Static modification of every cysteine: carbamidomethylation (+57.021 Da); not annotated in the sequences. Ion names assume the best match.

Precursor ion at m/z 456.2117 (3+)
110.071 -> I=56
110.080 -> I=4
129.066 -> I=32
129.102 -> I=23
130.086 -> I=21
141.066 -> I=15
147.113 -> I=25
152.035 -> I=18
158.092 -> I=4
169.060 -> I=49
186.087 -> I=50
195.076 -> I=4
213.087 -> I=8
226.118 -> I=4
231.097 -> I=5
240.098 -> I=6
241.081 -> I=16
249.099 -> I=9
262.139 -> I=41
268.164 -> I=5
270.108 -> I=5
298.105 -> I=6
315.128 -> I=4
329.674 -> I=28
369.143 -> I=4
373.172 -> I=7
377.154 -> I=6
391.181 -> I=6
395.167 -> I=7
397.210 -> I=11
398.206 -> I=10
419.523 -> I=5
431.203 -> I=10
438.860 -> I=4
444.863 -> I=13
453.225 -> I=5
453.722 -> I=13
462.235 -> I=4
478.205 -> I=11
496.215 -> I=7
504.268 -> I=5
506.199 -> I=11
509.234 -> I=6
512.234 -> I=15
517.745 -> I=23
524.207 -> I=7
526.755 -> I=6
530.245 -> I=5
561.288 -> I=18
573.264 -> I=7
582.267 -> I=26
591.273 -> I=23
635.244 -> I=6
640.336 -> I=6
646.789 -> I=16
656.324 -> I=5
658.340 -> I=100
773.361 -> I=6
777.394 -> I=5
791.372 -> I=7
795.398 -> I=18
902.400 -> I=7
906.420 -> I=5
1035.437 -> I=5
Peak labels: y1 147.113 | y2 262.139 | y3 391.181 | y4 504.268 | y5 561.288 | y6 658.340 | y6(2+) 329.674 | y7 795.398 | y7(2+) 398.206 | y8(2+) 462.235 | y9(2+) 526.755 | y10(2+) 591.273 | b2 186.087 | b3 315.128 | y1-H2O 129.102 | y1-NH3 130.086 | y3-H2O 373.172 | y6-H2O 640.336 | y7-H2O 777.394 | y8-H2O(2+) 453.225 | y8-NH3(2+) 453.722 | y9-H2O(2+) 517.745 | y10-H2O(2+) 582.267 | y11-NH3(2+) 646.789 | b2-NH3 169.060 | b3-NH3 298.105 | a2 158.092 | internal PGL 268.164 | internal EQH-H2O 377.154 | internal EQH 395.167 | internal PGLE 397.210 | internal PGLED 512.234 | internal EEQH 524.207 | imm H 110.071
Shortlist:
- GQEEQHPGLEDK: near certain
PTMs: none
Molecular formula: C56H87N17O23
Error: -2.0 ppm
Share of listed intensity explained: 72%
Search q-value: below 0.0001
Protein: Reticulon-1 (Rtn1, Q8K0T0)
Position in protein: 207-218
Protein's organism: Mus musculus
Neutral mass: 1365.613 Da
Order taken from the database: G1-Q2

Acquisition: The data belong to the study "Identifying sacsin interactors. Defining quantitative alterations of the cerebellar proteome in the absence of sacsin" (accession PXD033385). The study covers Homo sapiens and Mus musculus. Mouse cerebellum lysed in 8 M urea, in-solution trypsin digestion, label-free nLC-ESI-MS/MS on Orbitrap Exploris 480; sacsin immunoprecipitation eluates from differentiated SH-SY5Y cells analysed on Q Exactive HF. Experimental condition: strain: C57BL/6; material: cerebellum; genotype: wild type; extract: whole tissue lysate (8 M urea); method: Orbitrap Exploris 480. Enzyme used for proteolysis: trypsin. The fragmentation method was HCD.